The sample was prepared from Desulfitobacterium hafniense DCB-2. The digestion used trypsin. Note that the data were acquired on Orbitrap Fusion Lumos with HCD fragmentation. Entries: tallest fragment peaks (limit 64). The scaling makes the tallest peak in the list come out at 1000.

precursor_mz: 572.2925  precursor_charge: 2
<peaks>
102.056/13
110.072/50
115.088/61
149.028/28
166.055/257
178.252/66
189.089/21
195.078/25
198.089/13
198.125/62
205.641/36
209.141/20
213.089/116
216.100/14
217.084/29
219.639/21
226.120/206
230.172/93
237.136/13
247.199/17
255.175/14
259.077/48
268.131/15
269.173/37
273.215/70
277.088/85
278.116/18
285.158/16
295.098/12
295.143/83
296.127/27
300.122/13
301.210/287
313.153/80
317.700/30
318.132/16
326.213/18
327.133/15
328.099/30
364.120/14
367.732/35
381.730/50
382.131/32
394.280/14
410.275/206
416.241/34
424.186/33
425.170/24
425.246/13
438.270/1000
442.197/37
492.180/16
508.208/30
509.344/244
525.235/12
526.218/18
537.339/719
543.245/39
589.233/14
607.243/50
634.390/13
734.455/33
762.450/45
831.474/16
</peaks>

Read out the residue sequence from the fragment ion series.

The 2+ precursor at m/z 572.2925 corresponds to a neutral mass of 1142.570 Da.

y ladder, read from the C-terminal end, beginning with water plus a proton (19.018):
y1 166.055: +147.037 = M(+15.99)
y2 295.098: +129.043 = E
y3 382.131: +87.033 = S
y5 607.243: +225.112 = possibly P + Q (order not shown)
Between the last y ion and the whole peptide (MH+): 536.33 = an open gap

b ions read from the N-terminal end; the starting point is a proton (1.007):
b1 301.210: +300.203 = A with the terminal +229.16
b2 438.270: +137.060 = H
b3 537.339: +99.069 = V
b4 634.390: +97.051 = P
b5 762.450: +128.060 = Q
Final b -> MH+ less water: 363.12 = an open gap

The matched peptide is [TMT6plex]-AHVPQSEM[Oxidation], calculated mass 1142.559 Da.

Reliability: near certain, 99%
Fragment matches:
| m/z | ion |
|---|---|
| 102.056 | immonium E |
| 110.072 | immonium H |
| 166.055 | y1 |
| 189.089 | internal SE-CO |
| 198.089 | internal QS-H2O |
| 198.125 | internal PQ-CO |
| 209.141 | internal HV-CO |
| 216.100 | internal QS |
| 217.084 | internal SE |
| 226.120 | internal PQ |
| 230.172 | tag ion |
| 237.136 | internal HV |
| 273.215 | a1 |
| 277.088 | y2-H2O |
| 295.098 | y2 |
| 295.143 | internal PQS-H2O |
| 301.210 | b1 |
| 313.153 | internal PQS |
| 317.700 | b4²⁺ |
| 318.132 | y3-CH4SO |
| 364.120 | y3-H2O |
| 381.730 | b5²⁺ |
| 382.131 | y3 |
| 410.275 | a2 |
| 416.241 | b6-H2O²⁺ |
| 425.246 | b6²⁺ |
| 438.270 | b2 |
| 442.197 | internal PQSE |
| 492.180 | y4-H2O |
| 509.344 | a3 |
| 537.339 | b3 |
| 543.245 | y5-CH4SO |
| 589.233 | y5-H2O |
| 607.243 | y5 |
| 634.390 | b4 |
| 734.455 | a5 |
| 762.450 | b5 |
| 831.474 | b6-H2O |